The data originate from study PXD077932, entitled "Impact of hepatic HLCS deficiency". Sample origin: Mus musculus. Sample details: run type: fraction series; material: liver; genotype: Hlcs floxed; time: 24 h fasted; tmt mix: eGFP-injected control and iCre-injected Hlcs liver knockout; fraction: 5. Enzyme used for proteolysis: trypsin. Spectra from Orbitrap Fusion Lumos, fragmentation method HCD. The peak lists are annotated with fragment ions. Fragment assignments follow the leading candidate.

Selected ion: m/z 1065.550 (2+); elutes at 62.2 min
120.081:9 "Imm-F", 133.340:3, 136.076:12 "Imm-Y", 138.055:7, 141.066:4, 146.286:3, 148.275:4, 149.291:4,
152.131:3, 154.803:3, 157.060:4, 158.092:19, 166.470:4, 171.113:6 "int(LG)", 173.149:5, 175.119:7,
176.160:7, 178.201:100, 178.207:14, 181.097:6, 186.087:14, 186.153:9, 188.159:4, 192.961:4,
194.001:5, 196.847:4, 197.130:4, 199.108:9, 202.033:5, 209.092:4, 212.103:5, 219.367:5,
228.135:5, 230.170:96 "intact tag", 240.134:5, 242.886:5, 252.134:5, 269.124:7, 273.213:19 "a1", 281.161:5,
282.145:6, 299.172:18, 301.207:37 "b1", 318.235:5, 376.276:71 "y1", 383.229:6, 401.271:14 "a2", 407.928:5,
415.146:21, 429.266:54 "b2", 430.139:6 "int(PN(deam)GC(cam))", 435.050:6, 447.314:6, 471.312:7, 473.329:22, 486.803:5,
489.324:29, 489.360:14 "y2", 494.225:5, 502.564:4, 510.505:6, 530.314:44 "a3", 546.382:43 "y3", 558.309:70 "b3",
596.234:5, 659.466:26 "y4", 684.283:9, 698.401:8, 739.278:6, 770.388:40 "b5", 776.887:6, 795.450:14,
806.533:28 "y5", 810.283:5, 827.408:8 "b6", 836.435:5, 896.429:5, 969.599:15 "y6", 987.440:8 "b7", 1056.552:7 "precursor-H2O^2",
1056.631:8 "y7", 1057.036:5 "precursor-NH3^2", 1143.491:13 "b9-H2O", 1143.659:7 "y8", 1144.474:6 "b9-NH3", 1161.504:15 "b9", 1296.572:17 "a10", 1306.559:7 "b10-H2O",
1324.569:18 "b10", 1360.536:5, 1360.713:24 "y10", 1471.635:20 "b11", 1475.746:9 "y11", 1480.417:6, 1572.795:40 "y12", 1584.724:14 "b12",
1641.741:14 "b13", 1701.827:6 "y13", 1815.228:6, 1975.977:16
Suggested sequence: (tmt)-AQEPN(deam)GC(cam)SSYFLGIK(tmt) 99%
Modifications: a TMT 6/10/11-plex tag on the N-terminus, deamidation on N5, carbamidomethylation on C7 and a TMT 6/10/11-plex tag on K15; Theoretical neutral mass: 2129.0869 Da; Intensity explained: 61%; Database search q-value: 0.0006; Neutral mass: 2129.085 Da